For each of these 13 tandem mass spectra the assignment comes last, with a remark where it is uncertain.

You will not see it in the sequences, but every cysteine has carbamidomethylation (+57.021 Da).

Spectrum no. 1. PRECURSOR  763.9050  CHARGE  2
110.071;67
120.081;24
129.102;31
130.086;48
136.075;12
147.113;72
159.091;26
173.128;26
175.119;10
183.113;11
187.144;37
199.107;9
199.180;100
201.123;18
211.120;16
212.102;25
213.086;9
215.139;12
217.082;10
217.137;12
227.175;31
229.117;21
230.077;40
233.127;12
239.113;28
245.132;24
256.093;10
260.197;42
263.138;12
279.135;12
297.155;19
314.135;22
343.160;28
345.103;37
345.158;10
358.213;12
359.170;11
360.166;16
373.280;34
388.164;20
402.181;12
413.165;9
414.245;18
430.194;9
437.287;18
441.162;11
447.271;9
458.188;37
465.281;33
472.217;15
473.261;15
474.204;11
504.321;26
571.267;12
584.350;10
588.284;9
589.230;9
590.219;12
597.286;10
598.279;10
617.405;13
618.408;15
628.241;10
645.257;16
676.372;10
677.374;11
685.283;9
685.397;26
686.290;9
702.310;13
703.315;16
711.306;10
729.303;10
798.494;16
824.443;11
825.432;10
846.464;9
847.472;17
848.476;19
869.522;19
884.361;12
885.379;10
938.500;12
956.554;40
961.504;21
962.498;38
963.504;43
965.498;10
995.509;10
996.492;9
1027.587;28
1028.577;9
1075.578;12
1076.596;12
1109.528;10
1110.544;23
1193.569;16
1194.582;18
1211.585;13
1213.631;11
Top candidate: TPDWASAITGIPAAR
ID confidence: 0.90
Explained intensity: 11%; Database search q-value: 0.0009
Ions assigned:
mz,ion
175.119,y1
414.245,y4
584.350,y6
685.397,y7
869.522,y9
956.554,y10
1027.587,y11
199.107,b2
314.135,b3
711.306,b7-18
159.091,Imm-W

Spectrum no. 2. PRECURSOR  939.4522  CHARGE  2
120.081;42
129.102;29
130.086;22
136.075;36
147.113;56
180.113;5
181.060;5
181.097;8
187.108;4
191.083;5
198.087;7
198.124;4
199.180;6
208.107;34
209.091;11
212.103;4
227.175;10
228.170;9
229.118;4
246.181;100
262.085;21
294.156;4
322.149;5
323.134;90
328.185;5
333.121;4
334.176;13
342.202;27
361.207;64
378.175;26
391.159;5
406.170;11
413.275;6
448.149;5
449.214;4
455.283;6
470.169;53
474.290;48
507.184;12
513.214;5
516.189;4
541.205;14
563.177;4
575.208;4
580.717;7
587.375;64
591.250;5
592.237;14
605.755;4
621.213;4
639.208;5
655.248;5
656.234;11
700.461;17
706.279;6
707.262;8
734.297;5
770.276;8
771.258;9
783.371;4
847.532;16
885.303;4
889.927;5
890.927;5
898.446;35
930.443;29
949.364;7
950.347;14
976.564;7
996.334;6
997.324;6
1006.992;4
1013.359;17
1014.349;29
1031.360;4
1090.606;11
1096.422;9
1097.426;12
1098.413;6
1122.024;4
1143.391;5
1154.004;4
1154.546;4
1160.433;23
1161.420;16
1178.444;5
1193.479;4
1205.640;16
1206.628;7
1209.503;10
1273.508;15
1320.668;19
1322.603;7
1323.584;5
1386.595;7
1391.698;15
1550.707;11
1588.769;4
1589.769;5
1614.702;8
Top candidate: QPNM[Oxidation]ADDNEFILLDVK
ID confidence: 0.99
Explained intensity: 72%; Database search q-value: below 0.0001
Ions assigned:
mz,ion
147.113,y1
246.181,y2
361.207,y3
474.290,y4
587.375,y5
700.461,y6
847.532,y7
976.564,y8
1090.606,y9
1205.640,y10
1320.668,y11
1391.698,y12
1031.360,b9
1178.444,b10
129.102,y1-18
130.086,y1-17
228.170,y2-18
208.107,b2-18
209.091,b2-17
322.149,b3-18
323.134,b3-17
470.169,b4-17
541.205,b5-17
655.248,b6-18
656.234,b6-17
770.276,b7-18
771.258,b7-17
885.303,b8-17
1013.359,b9-18
1014.349,b9-17
1160.433,b10-18
1161.420,b10-17
1273.508,b11-18
1386.595,b12-18
1614.702,b14-18
198.124,a2
930.443,p-18^2
199.180,int IL-28
212.103,int PN
227.175,int IL
229.118,int LD
262.085,int NM[Oxidation]
328.185,int LDV
333.121,int NM[Oxidation]A
342.202,int LLD
391.159,int NEF
448.149,int NM[Oxidation]AD
455.283,int ILLD
120.081,Imm-F

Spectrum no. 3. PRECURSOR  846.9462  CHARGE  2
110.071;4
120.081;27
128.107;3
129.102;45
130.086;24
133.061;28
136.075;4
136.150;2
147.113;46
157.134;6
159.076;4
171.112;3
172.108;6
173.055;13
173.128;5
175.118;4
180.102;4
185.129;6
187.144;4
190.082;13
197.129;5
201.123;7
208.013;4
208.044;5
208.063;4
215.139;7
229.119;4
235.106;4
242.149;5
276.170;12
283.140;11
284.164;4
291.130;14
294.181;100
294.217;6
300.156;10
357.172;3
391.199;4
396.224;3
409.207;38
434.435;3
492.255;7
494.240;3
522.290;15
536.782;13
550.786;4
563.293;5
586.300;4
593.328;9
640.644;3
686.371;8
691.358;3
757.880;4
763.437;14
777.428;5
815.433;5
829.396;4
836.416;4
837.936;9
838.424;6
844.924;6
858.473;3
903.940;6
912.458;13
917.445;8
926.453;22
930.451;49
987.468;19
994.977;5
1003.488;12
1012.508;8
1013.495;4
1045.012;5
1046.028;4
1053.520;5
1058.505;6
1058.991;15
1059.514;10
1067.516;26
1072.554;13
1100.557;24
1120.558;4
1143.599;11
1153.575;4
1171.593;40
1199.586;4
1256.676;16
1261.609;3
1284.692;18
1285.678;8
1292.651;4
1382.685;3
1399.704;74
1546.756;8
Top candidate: VTTIRDEDGLAIDFK
ID confidence: 0.99
Explained intensity: 62%; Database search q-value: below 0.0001
Ions assigned:
mz,ion
147.113,y1
294.181,y2
409.207,y3
522.290,y4
593.328,y5
763.437,y7
201.123,b2
930.451,b8
987.468,b9
494.240,b9^2
1100.557,b10
550.786,b10^2
1171.593,b11
586.300,b11^2
1399.704,b13
129.102,y1-18
130.086,y1-17
276.170,y2-18
391.199,y3-18
1261.609,y11-17
1153.575,b11-18
1382.685,b13-17
173.128,a2
1072.554,a10
1143.599,a11
837.936,p-18^2
838.424,p-17^2
157.134,int LA-28
171.112,int GL
173.055,int DG
185.129,int LA
187.144,int TI-28
197.129,int TI-18
215.139,int TI
229.119,int ID
242.149,int GLA
300.156,int AID
120.081,Imm-F

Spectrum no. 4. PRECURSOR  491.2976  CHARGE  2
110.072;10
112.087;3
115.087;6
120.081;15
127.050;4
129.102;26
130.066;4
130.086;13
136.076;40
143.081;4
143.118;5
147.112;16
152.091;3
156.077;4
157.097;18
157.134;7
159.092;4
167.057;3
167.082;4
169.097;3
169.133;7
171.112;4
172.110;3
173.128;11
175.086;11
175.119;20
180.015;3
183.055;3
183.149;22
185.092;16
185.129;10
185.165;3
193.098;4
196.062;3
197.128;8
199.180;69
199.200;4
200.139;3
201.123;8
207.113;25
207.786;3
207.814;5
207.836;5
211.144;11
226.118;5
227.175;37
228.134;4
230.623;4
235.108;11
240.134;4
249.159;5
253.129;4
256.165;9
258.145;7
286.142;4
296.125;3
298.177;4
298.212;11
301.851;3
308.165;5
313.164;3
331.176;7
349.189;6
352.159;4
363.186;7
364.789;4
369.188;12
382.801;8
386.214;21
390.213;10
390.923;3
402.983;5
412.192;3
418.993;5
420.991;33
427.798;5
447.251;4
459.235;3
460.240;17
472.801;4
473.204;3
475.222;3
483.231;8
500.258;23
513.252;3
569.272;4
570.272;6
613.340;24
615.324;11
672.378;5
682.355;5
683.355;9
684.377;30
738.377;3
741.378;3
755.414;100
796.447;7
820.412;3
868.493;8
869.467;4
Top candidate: LLAALNPNR
ID confidence: 0.99
Explained intensity: 38%; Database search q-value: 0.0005
Ions assigned:
mz,ion
175.119,y1
386.214,y3
500.258,y4
613.340,y5
684.377,y6
755.414,y7
868.493,y8
227.175,b2
298.212,b3
369.188,y3-17
483.231,y4-17
199.180,a2
256.165,int LAA
112.087,Imm-R-17

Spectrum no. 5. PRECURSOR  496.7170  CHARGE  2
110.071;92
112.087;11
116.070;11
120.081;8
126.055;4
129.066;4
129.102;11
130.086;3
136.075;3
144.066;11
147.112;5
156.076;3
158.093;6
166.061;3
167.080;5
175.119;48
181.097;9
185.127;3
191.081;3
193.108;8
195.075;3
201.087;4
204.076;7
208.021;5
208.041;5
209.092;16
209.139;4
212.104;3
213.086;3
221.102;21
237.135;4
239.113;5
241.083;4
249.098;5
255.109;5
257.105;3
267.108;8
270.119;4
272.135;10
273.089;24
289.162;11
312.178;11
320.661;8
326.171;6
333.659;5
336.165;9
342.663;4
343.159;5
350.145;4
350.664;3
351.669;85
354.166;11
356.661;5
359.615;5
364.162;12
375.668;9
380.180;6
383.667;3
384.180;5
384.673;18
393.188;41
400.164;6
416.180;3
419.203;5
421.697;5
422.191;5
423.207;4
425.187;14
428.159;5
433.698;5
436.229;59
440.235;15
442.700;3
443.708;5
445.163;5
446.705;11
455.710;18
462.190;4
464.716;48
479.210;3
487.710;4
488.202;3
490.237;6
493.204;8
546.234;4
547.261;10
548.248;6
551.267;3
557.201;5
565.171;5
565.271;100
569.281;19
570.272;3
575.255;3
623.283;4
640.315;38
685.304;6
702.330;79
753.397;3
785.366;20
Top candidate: [Acetyl]-TM[Oxidation]HEFNR
ID confidence: 0.99
Explained intensity: 64%; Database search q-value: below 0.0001
Ions assigned:
mz,ion
175.119,y1
289.162,y2
436.229,y3
565.271,y4
702.330,y5
351.669,y5^2
425.187,y6^2
144.066,b1
428.159,b3
557.201,b4
158.093,y1-17
272.135,y2-17
419.203,y3-17
547.261,y4-18
548.248,y4-17
685.304,y5-17
342.663,y5-18^2
343.159,y5-17^2
785.366,y6-64
393.188,y6-64^2
416.180,y6-18^2
273.089,b2-18
364.162,b3-64
493.204,b4-64
116.070,a1
400.164,a3
464.716,p-64^2
487.710,p-18^2
488.202,p-17^2
239.113,int HE-28
249.098,int HE-18
267.108,int HE
110.071,Imm-H
112.087,Imm-R-17
120.081,Imm-F

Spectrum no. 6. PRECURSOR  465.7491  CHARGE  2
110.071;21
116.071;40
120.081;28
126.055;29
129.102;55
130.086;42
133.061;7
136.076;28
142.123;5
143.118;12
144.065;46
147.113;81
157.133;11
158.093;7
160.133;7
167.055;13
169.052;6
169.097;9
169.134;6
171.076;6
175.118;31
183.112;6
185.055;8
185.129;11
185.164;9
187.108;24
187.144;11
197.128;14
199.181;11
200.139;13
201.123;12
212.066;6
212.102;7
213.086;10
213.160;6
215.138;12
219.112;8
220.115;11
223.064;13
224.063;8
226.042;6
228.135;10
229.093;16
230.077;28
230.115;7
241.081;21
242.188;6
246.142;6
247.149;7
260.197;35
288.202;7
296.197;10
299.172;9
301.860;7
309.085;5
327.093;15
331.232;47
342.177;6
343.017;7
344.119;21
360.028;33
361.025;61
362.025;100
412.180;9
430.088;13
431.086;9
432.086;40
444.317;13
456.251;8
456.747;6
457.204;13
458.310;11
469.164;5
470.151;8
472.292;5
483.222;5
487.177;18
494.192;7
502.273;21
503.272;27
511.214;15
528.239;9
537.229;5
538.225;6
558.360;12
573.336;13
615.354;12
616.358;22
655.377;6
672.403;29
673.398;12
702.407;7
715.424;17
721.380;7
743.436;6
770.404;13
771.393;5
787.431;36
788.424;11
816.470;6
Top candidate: [Acetyl]-TDNNIALK
ID confidence: 0.99
Explained intensity: 35%; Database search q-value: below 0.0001
Ions assigned:
mz,ion
147.113,y1
260.197,y2
331.232,y3
444.317,y4
558.360,y5
672.403,y6
787.431,y7
144.065,b1
487.177,b4
129.102,y1-18
130.086,y1-17
242.188,y2-18
655.377,y6-17
770.404,y7-17
241.081,b2-18
469.164,b4-18
470.151,b4-17
116.071,a1
456.747,p-18^2
299.172,int NIA
342.177,int NNI
344.119,int DNN
457.204,int DNNI

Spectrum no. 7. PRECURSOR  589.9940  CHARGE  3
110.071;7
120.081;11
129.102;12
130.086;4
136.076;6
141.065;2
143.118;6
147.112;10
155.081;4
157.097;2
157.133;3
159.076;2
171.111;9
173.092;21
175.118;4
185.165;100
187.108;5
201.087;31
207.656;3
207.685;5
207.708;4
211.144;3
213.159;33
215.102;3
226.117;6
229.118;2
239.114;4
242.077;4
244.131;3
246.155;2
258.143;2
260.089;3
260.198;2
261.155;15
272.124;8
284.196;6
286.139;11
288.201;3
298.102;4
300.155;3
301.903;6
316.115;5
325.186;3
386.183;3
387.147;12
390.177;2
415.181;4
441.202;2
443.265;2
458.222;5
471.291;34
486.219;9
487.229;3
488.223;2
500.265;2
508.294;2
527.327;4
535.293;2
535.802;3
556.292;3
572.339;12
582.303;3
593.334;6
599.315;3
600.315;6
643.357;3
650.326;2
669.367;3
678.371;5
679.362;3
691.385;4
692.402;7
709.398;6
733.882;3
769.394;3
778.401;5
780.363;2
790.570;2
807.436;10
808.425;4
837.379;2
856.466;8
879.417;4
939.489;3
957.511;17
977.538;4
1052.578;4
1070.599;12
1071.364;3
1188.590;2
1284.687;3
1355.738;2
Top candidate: LVAEADVLTFHTPLNK
ID confidence: 0.99
Explained intensity: 73%; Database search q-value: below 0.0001
Ions assigned:
mz,ion
147.112,y1
261.155,y2
471.291,y4
572.339,y5
709.398,y6
856.466,y7
957.511,y8
1070.599,y9
535.802,y9^2
1284.687,y11
1355.738,y12
678.371,y12^2
778.401,y14^2
213.159,b2
284.196,b3
129.102,y1-18
130.086,y1-17
244.131,y2-17
691.385,y6-18
1052.578,y9-18
669.367,y12-18^2
733.882,y13-18^2
769.394,y14-18^2
185.165,a2
143.118,int VA-28
171.111,int VA
173.092,int AE-28
187.108,int DV-28
201.087,int AE
211.144,int PL
215.102,int DV
239.114,int HT
272.124,int AEA
286.139,int ADV
298.102,int EAD-18
300.155,int VAE
316.115,int EAD
325.186,int PLN
386.183,int TFH
387.147,int AEAD
415.181,int EADV
487.229,int TFHT
110.071,Imm-H
120.081,Imm-F

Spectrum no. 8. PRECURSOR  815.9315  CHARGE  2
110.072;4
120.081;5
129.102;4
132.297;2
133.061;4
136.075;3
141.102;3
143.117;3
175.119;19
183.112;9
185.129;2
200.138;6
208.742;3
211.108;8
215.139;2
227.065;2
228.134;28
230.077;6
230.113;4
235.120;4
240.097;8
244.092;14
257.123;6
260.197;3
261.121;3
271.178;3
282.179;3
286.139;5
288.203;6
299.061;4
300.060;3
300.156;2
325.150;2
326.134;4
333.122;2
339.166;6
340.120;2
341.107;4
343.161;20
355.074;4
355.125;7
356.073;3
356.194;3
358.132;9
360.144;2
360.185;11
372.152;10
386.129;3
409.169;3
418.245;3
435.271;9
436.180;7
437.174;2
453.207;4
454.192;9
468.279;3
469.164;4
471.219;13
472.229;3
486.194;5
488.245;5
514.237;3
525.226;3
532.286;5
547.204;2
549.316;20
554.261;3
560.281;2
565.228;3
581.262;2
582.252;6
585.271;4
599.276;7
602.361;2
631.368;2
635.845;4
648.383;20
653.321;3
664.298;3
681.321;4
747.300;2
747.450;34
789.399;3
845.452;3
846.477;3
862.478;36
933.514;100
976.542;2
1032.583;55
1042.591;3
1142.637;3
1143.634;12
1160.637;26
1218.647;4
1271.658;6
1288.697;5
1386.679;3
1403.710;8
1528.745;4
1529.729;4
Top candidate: LNDQQVADVVNFIR
ID confidence: 0.99
Explained intensity: 69%; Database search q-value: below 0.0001
Ions assigned:
mz,ion
175.119,y1
288.203,y2
435.271,y3
549.316,y4
648.383,y5
747.450,y6
862.478,y7
933.514,y8
1032.583,y9
1160.637,y10
1288.697,y11
228.134,b2
343.161,b3
471.219,b4
599.276,b5
271.178,y2-17
418.245,y3-17
532.286,y4-17
845.452,y7-17
1142.637,y10-18
635.845,y11-18^2
211.108,b2-17
325.150,b3-18
326.134,b3-17
453.207,b4-18
454.192,b4-17
581.262,b5-18
582.252,b5-17
681.321,b6-17
200.138,a2
230.077,int ND
244.092,int DQ
257.123,int QQ
286.139,int VAD
356.194,int QQV
358.132,int NDQ
372.152,int DQQ
486.194,int NDQQ
120.081,Imm-F

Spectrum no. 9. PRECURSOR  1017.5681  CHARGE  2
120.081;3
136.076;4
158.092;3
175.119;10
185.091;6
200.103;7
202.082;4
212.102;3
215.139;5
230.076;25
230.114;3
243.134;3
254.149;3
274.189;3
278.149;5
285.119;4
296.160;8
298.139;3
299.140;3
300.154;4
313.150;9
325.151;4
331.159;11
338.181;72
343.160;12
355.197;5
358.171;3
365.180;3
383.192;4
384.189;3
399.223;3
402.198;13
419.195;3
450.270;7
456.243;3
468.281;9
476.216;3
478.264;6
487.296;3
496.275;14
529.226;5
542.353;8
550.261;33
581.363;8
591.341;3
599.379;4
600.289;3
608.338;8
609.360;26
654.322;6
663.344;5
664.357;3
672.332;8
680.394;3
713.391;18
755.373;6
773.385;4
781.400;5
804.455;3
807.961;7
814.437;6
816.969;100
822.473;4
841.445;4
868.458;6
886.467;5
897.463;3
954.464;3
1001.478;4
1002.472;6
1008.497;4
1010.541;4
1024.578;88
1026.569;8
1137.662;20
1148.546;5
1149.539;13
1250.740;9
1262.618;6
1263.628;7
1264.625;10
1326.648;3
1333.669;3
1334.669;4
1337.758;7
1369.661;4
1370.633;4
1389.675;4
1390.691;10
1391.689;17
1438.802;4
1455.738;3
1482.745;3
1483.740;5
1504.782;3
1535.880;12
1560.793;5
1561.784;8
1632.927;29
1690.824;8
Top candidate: TTQAPPTSLLPLTPEQLAR
ID confidence: 0.99
Explained intensity: 46%; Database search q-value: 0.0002
Ions assigned:
mz,ion
175.119,y1
487.296,y4
713.391,y6
814.437,y7
1024.578,y9
1137.662,y10
1250.740,y11
1337.758,y12
1438.802,y13
1535.880,y14
1632.927,y15
816.969,y15^2
331.159,b3
402.198,b4
897.463,b9
1010.541,b10
158.092,y1-17
807.961,y15-18^2
185.091,b2-18
313.150,b3-18
384.189,b4-18
278.149,int PPT-18
296.160,int PPT
383.192,int PPTS
399.223,int PTSL
496.275,int PPTSL
609.360,int PPTSLL

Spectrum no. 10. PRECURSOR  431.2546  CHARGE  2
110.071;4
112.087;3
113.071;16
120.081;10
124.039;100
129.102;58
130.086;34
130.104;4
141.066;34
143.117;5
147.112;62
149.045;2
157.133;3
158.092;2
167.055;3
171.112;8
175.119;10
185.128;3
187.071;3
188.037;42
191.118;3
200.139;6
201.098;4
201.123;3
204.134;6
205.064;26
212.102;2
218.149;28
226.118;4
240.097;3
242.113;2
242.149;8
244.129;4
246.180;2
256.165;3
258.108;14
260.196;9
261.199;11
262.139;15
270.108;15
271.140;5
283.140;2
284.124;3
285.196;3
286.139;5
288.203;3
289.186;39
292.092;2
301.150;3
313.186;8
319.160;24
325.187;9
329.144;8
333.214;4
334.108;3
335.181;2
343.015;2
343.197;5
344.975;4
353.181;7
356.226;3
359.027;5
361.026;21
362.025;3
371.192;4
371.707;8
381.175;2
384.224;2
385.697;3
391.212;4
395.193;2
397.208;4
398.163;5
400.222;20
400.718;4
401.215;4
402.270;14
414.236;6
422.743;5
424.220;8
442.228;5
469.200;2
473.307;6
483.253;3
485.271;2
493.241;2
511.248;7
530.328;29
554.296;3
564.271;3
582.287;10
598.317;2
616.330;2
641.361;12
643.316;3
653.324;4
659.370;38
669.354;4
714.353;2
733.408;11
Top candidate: KGETLSVK
ID confidence: 0.70
Lower-ranked matches: something unlisted [0.30]
Ions assigned:
mz,ion
147.112,y1
246.180,y2
333.214,y3
733.408,y7
616.330,b6
129.102,y1-18
130.086,y1-17
598.317,b6-18
422.743,p-17^2
130.104,y1-18 M+1

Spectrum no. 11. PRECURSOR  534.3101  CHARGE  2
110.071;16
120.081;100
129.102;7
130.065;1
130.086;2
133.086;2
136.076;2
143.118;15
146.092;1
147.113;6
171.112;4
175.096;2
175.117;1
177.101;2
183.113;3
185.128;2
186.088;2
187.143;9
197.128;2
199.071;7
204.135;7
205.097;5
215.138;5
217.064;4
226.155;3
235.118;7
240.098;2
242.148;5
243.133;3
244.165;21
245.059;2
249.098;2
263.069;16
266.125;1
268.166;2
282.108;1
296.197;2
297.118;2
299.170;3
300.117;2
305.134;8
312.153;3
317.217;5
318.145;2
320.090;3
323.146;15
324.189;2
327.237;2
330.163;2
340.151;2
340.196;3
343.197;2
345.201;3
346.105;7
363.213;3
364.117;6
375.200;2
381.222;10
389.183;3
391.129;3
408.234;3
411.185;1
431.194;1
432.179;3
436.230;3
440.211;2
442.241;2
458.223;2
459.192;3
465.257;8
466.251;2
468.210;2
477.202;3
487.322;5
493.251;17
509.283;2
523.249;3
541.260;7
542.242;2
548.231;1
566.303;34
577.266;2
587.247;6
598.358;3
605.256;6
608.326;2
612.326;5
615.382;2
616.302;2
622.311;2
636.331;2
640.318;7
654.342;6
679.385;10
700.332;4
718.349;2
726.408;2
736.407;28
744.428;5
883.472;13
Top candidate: [Gln->pyro-Glu]-QVIEQGLIGK
ID confidence: 0.90
Explained intensity: 12%; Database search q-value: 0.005
Ions assigned:
mz,ion
147.113,y1
204.135,y2
317.217,y3
487.322,y5
244.165,y5^2
615.382,y6
744.428,y7
324.189,b3
129.102,y1-18
130.086,y1-17
598.358,y6-17
726.408,y7-18
183.113,a2
296.197,a3

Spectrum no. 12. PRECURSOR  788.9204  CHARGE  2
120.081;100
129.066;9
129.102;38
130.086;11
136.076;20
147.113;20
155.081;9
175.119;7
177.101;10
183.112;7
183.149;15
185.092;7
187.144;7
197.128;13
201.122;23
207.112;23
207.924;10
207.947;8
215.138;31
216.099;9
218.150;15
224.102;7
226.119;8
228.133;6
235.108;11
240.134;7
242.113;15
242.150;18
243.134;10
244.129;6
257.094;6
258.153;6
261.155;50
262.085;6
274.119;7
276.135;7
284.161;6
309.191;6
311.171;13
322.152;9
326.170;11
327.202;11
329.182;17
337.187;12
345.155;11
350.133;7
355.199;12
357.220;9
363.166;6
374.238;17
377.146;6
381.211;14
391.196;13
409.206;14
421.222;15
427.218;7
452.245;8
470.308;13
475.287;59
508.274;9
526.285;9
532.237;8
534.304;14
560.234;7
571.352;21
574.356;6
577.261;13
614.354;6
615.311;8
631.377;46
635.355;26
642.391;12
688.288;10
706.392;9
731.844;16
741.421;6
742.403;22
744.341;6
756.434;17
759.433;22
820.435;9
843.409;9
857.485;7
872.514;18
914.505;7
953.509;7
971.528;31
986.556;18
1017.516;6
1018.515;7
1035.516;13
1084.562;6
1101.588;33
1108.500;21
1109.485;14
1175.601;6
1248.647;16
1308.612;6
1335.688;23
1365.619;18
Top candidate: GAISFDNLQGVTLNK
ID confidence: 0.99
Explained intensity: 42%; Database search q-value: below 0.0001
Ions assigned:
mz,ion
147.113,y1
261.155,y2
374.238,y3
475.287,y4
574.356,y5
631.377,y6
759.433,y7
872.514,y8
986.556,y9
1101.588,y10
1248.647,y11
1335.688,y12
129.066,b2
242.150,b3
329.182,b4
129.102,y1-18
130.086,y1-17
244.129,y2-17
614.354,y6-17
741.421,y7-18
742.403,y7-17
311.171,b4-18
688.288,b7-17
350.133,int SFD
377.146,int FDN
120.081,Imm-F

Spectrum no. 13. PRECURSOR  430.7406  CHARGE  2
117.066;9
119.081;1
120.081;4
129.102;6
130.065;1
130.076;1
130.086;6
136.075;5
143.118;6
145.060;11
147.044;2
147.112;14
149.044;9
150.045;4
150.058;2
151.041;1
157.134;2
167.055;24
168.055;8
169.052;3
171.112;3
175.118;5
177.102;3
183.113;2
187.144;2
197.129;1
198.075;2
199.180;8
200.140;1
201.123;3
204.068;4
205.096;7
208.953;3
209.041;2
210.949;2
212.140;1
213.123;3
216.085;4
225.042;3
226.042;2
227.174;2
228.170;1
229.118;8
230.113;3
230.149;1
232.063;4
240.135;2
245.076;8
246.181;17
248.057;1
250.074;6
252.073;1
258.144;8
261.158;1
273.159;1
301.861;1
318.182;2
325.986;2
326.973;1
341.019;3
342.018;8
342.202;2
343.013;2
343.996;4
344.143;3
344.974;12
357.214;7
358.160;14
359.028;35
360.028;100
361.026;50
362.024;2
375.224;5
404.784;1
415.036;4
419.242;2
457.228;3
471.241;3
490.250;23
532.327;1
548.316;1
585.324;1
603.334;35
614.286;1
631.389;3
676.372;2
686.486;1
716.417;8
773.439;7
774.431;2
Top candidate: SGLLDEVK
ID confidence: 0.99
Explained intensity: 31%; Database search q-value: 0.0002
Ions assigned:
mz,ion
147.112,y1
246.181,y2
375.224,y3
490.250,y4
603.334,y5
716.417,y6
773.439,y7
145.060,b2
258.144,b3
129.102,y1-18
130.086,y1-17
228.170,y2-18
357.214,y3-18
585.324,y5-18
240.135,b3-18
117.066,a2
230.149,a3
342.202,int LLD
344.143,int DEV
358.160,int LDE
457.228,int LDEV
471.241,int LLDE

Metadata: Proteolytic enzyme: trypsin. Instrument and fragmentation method: Q Exactive, HCD.